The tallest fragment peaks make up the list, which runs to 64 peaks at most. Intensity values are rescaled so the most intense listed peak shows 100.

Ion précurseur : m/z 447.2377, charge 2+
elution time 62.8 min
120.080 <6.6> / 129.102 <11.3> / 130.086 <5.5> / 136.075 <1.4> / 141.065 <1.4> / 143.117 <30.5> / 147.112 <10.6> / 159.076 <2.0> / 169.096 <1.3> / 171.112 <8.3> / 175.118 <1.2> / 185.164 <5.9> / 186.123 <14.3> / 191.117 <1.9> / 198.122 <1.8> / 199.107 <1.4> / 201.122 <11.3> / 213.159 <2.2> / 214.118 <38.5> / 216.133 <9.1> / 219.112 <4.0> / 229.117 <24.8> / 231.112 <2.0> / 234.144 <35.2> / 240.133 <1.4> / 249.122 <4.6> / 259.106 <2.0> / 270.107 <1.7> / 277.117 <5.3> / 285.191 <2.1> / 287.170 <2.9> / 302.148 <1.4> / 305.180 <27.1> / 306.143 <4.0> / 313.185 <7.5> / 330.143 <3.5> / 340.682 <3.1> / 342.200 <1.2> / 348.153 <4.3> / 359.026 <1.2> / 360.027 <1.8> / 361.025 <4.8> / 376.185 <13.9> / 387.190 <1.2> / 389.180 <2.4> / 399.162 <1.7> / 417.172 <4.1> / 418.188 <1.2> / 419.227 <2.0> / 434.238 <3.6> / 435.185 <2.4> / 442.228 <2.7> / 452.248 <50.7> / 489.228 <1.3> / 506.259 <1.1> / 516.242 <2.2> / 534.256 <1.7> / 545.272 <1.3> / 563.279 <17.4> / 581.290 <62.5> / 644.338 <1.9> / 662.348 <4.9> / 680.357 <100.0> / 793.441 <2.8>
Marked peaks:
mz,ion
680.357,y6
581.290,y5
452.248,y4
214.118,b2
234.144,y2
305.180,y3
229.117,internal VE
563.279,y5-H2O
186.123,a2
376.185,internal VEF
201.122,internal VE-CO
129.102,y1-H2O
147.112,y1
216.133,y2-H2O
313.185,b3
120.080,F immonium
185.164,internal IV-CO
130.086,y1-NH3
277.117,internal EF
662.348,y6-H2O
249.122,internal EF-CO
348.153,internal EFA
219.112,internal FA
306.143,internal FAS
434.238,y4-H2O
330.143,internal EFA-H2O
340.682,y6 2+
287.170,y3-H2O
793.441,y7
442.228,b4
435.185,internal EFAS
213.159,internal IV
285.191,a3
159.076,internal AS
259.106,internal EF-H2O
191.117,internal FA-CO
141.065,internal AS-H2O
342.200,internal IVE
Proposed peptide: (carb)-GIVEFASK (0.99)
Calculated monoisotopic mass: 892.4654 Da
Error: -5.1 ppm
Matched intensity: 86%
Cleavages seen: 7 of 7
Protein: Splicing factor, proline- and glutamine-rich (SFPQ, P23246)
Location: 414-421
Species: Homo sapiens
Order not fixed by the main ion series: none

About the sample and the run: The specimen is from Homo sapiens. Conditions of this sample: run type: fraction series; strain: HEK293; material: cells; dose: 1 mg peptide; fraction: 01. The digestion used trypsin. Fragmented using HCD.